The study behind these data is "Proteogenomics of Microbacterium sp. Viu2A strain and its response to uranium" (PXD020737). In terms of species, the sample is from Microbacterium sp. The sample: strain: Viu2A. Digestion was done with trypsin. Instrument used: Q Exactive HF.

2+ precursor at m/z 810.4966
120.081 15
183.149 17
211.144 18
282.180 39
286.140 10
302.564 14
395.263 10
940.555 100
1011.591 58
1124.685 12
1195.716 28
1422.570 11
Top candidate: TLPLAIAPVVIGTGAAR (0.90)
Modifications: none
Chemical formula: C74H130N20O20
Calculated mass: 1618.9770 Da
Precursor mass error: +1.0 ppm
Share of listed intensity explained: 85%
Matched peaks:
940.555 → y10
1011.591 → y11
282.180 → PLA internal
1195.716 → y13
211.144 → LP internal
183.149 → LP-CO internal
1124.685 → y12
395.263 → LPLA internal